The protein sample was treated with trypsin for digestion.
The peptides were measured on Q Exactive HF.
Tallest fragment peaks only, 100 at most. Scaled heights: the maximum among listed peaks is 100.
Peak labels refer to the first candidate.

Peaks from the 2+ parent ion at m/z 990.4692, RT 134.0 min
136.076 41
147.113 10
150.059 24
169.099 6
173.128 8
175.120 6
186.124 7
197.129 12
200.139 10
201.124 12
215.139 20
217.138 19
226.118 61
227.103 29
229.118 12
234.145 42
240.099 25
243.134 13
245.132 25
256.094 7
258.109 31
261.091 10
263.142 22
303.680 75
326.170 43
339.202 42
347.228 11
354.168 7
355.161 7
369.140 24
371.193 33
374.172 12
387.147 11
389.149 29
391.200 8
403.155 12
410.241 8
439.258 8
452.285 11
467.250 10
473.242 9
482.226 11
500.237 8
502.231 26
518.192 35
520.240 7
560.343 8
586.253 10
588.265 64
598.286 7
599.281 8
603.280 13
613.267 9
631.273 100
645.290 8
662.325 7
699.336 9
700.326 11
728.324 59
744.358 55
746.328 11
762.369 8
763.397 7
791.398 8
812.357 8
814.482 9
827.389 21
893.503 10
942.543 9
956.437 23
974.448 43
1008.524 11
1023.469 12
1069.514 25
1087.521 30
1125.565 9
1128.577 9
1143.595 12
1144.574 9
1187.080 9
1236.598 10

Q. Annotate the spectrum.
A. 150.059 is y1, 263.142 is y2, 1236.598 is y11, 245.132 is b2, 374.172 is b3, 502.231 is b4, 631.273 is b5, 744.358 is b6, 1069.514 is b9, 473.242 is y4-H2O, 746.328 is y7-H2O, 613.267 is b5-H2O, 217.138 is a2, 603.280 is a5, 326.170 is PEV internal, 369.140 is EQE-H2O internal, 371.193 is QEI internal, 387.147 is EQE internal, 389.149 is MEQ internal, 500.237 is EQEI internal, 518.192 is MEQE internal, 588.265 is PEVFD internal, 645.290 is PEVFDG internal

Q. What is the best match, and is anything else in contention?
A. IMEQEIPEVFDGTVEIM
Confidence: very strong, 99%
Alternatives: -

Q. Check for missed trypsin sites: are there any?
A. No missed cleavages.

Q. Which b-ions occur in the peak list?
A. b2, b3, b4, b5, b6 and b9.

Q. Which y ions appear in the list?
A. y1, y2 and y11.